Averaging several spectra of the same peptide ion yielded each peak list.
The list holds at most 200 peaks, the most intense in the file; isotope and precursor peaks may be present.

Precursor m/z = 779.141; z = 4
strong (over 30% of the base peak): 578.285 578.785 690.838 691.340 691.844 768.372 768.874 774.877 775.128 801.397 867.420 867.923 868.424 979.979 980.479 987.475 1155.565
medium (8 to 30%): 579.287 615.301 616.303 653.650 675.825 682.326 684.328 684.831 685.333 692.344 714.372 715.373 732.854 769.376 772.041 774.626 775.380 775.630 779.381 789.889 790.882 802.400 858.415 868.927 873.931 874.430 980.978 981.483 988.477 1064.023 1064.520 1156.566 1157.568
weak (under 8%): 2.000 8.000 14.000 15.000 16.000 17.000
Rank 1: LRPGGHGIDEATYPAPTPQPAWSVDDLPR
Assignment confidence: 90%
Alternative assignments: -
Mods: none
Formula: C139H209N39O43
Calculated monoisotopic mass: 3112.5366 Da
Explained intensity: 96%
Backbone bonds with an ion: 9 of 28
Assigned peaks:
* 867.420 = b17(2+)
* 690.838 = y12(2+)
* 867.923 = b17(2+)+i
* 768.372 = b15(2+)
* 691.340 = y12(2+)+i
* 578.285 = y10(2+)
* 868.424 = b17(2+)+2i
* 768.874 = b15(2+)+i
* 801.397 = y7
* 979.979 = b19(2+)
* 775.128 = parent-NH3(4+)+i
* 578.785 = y10(2+)+i
* 1155.565 = y10
* 980.479 = b19(2+)+i
* 774.877 = parent-NH3(4+)
* 987.475 = y8
* 691.844 = y12(2+)+2i
* 980.978 = b19(2+)+2i
* 1156.566 = y10+i
* 774.626 = parent-H2O(4+)
* 769.376 = b15(2+)+2i
* 868.927 = b17(2+)+3i
* 684.831 = b13(2+)+i
* 615.301 = y5
* 789.889 = y14(2+)
* 684.328 = b13(2+)
* 775.630 = parent-NH3(4+)+3i
* 775.380 = parent-NH3(4+)+2i
* 653.650 = b19(3+)
* 714.372 = y6
* 579.287 = y10(2+)+2i
* 988.477 = y8+i
* 802.400 = y7+i
* 1064.023 = b21(2+)
* 1064.520 = b21(2+)+i
* 732.854 = b14(2+)
* 1157.568 = y10+2i
* 981.483 = b19(2+)+3i
* 874.430 = y16(2+)+i
* 682.326 = y12-NH3(2+)
* 858.415 = b17-H2O(2+)
* 873.931 = y16(2+)
* 715.373 = y6+i
* 692.344 = y12(2+)+3i
* 685.333 = b13(2+)+2i
* 616.303 = y5+i

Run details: This one is from Zea mays. The peptide ions were fragmented by CID.